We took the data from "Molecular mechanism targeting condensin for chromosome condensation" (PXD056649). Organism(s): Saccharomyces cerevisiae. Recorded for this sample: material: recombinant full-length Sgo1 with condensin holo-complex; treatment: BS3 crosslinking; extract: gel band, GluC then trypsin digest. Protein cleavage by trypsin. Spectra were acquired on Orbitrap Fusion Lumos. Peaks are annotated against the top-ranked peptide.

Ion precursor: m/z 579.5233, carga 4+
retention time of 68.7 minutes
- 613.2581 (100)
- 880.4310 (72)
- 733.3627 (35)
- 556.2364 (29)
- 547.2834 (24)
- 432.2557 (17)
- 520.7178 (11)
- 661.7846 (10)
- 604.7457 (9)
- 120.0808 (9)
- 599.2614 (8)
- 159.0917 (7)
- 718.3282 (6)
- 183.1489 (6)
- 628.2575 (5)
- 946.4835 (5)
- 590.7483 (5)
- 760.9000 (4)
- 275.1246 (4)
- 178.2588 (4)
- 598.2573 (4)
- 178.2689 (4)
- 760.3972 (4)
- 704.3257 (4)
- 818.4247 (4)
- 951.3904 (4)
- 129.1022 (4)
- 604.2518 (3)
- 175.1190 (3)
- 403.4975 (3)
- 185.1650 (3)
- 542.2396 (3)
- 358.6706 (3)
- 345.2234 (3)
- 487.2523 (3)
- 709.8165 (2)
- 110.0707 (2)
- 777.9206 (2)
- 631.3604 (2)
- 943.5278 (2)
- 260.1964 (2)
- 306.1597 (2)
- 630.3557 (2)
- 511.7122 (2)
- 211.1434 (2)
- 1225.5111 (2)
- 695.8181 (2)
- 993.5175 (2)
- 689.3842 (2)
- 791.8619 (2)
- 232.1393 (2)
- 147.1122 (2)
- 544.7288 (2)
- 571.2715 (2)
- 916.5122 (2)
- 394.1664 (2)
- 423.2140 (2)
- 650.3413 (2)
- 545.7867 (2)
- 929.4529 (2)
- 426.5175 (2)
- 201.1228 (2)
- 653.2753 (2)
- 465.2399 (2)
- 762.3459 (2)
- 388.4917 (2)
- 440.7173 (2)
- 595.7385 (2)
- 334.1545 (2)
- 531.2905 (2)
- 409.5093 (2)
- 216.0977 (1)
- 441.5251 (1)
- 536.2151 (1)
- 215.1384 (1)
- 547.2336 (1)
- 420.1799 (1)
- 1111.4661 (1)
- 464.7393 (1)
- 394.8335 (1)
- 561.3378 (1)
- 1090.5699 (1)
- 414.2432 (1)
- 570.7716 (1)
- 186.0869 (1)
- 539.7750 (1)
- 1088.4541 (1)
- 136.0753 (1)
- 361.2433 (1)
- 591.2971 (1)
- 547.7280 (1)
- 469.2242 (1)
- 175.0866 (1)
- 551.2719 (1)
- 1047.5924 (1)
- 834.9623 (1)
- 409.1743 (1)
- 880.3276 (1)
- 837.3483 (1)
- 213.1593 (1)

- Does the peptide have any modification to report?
  No, there is none to report.

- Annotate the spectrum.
  110.0707 [imm. H], 120.0808 [imm. F], 159.0917 [imm. W], 175.1190 [y1], 183.1489 [int. PL-CO], 186.0869 [int. NA], 201.1228 [int. SI], 211.1434 [int. PL], 232.1393 [y2], 275.1246 [b2], 306.1597 [int. FW-CO], 334.1545 [int. FW], 345.2234 [y3], 358.6706 [y6-NH3²⁺], 409.1743 [b11³⁺], 409.5093 [b11³⁺ isotope], 414.2432 [y4-H2O], 420.1799 [b7²⁺], 432.2557 [y4], 440.7173 [y7²⁺], 441.5251 [b12³⁺], 511.7122 [b9-H2O²⁺], 520.7178 [b9²⁺], 536.2151 [int. FWDS], 545.7867 [y9²⁺], 547.2336 [b10-H2O²⁺], 547.2834 [y5], 547.7280 [b10-NH3²⁺], 556.2364 [b10²⁺], 598.2573 [int. PNSNAN], 604.2518 [b11-H2O²⁺], 604.7457 [b11-NH3²⁺], 613.2581 [b11²⁺], 628.2575 [b5], 653.2753 [b12-NH3²⁺], 661.7846 [b12²⁺], 709.8165 [b13-NH3²⁺], 718.3282 [b13²⁺], 733.3627 [y6], 791.8619 [b14²⁺], 880.4310 [y7], 993.5175 [y8], 1090.5699 [y9], 1111.4661 [b10], 1225.5111 [b11]

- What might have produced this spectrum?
  HHSEHPNSNANPLFWDSIGR, probability 0.99